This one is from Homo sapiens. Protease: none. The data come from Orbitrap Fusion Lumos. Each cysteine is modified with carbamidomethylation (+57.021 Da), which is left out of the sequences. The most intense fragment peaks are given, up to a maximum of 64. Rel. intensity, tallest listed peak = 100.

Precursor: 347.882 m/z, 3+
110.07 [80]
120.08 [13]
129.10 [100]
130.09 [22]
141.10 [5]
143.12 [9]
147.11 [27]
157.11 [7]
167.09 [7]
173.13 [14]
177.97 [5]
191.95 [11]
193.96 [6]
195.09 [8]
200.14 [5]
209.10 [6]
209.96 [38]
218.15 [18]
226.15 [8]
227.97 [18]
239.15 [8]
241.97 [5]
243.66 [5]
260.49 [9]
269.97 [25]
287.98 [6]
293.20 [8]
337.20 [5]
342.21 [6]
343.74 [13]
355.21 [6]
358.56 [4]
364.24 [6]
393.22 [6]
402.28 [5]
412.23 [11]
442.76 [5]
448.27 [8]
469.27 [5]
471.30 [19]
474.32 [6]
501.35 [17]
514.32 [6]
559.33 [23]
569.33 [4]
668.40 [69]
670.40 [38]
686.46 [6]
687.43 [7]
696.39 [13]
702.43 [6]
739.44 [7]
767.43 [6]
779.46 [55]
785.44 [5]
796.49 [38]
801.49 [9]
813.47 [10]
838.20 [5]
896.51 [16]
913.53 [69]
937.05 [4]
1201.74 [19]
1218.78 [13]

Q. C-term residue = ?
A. The residue is lysine (K).

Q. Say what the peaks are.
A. 147.11 y1 +K, 218.15 y2 +A, 355.21 y3 +H, 412.23 y4 +G, 913.53 y8, 687.43 b6, 448.27 b8²⁺ +HA, 129.10 y1-H2O, 130.09 y1-NH3, 200.14 y2-H2O, 337.20 y3-H2O, 896.51 y8-NH3, 514.32 b4-NH3, 670.40 b6-NH3, 342.21 p-NH3³⁺, 110.07 H immonium, 120.08 F immonium

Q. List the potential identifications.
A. KVRFVGHAK (99%)

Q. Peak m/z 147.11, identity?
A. You are looking at y1 at m/z 147.11, which corresponds to the last residue (K), charge 1+.

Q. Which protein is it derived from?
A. CCA tRNA nucleotidyltransferase 1, mitochondrial (TRNT1, Q96Q11), residues 180 to 188.